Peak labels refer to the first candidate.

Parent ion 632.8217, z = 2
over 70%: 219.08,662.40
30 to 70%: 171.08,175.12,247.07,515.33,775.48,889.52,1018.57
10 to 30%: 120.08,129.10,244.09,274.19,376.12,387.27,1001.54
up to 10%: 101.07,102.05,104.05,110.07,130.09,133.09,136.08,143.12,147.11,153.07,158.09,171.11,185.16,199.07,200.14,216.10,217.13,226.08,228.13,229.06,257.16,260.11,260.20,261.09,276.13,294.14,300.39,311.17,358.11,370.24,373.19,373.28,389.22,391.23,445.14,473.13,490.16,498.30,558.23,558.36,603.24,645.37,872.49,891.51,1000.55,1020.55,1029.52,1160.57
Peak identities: y1 175.12, y2 274.19, y3 387.27, y4 515.33, y5 662.40, y6 775.48, y7 889.52, y8 1018.57, b2 247.07, b3 376.12, b4 490.16, b5 603.24, y1-NH3 158.09, y2-NH3 257.16, y3-NH3 370.24, y4-NH3 498.30, y5-NH3 645.37, y7-NH3 872.49, y8-H2O 1000.55, y8-NH3 1001.54, b2-H2O 229.06, b3-H2O 358.11, b4-NH3 473.13, a2 219.08, int NL-CO 200.14, int EN-CO 216.10, int EN-H2O 226.08, int NL 228.13, int EN 244.09, int ME 261.09, int FQ 276.13, int LFQ 389.22, imm. Q 101.07, imm. E 102.05, imm. M 104.05, imm. F 120.08
Candidate peptides:
#1 DMENLFQLVR	99%
PTMs: none
Matched intensity: 76%
Bond coverage: 8 of 9
From protein: ATP-dependent (S)-NAD(P)H-hydrate dehydratase (Naxd, Q9CZ42)
Location: 45-54
Organism: Mus musculus
Measured neutral mass: 1263.629 Da
Stretches of unproven order: D1-M2

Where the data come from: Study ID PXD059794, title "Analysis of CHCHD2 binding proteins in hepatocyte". The sample originates from Mus musculus. Recorded for this sample: material: primary hepatocytes; genotype: overexpression of human CHCHD2 (adenovirus); extract: co-immunoprecipitation eluate. The digest was prepared with trypsin. MS instrument: Q Exactive HF.